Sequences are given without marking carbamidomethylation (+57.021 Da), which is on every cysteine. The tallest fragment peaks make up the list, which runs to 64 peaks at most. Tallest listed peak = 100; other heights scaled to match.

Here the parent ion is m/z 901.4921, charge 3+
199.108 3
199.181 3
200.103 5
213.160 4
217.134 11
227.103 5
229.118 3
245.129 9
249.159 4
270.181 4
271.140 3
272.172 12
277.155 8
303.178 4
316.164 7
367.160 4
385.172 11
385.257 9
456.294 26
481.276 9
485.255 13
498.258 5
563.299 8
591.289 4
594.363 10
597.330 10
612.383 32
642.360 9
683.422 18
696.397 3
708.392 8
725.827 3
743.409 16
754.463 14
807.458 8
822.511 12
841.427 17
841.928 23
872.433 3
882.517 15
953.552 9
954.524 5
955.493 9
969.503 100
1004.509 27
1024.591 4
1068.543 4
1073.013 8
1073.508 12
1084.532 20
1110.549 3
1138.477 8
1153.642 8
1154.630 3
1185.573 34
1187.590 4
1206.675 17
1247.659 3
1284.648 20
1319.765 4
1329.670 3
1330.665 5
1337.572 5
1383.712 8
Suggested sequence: IAGTVGLPLPGTEIVVTDPETGAELPR
Estimated probability: 0.98
Alternative assignments: nothing close
PTMs: none | Formula: C120H200N30O40 | Mass error: +0.2 ppm | Explained intensity: 48% | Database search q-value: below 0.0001 | Neutral mass: 2701.454 Da
Interpreted peaks:
199.108 internal PE-CO
213.160 internal IV
227.103 internal PE
270.181 internal VGL
272.172 y2
385.172 internal PGTE
385.257 y3
481.276 b6-H2O
485.255 y9(2+)
498.258 internal PGTEI
594.363 b7-H2O
597.330 internal PGTEIV
642.360 y6
743.409 y7
822.511 b9
969.503 y9
1084.532 y10
1185.573 y11
1206.675 b13
1284.648 y12
1319.765 b14
1383.712 y13

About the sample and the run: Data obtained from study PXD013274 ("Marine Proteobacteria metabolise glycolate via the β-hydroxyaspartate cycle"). Sample source (organism): Paracoccus denitrificans PD1222. Experimental condition: strain: PD1222; material: cells; time: mid-exponential phase; extract: SDS lysate, tryptic peptides (SP3). Enzyme: trypsin. These spectra were measured on Q Exactive.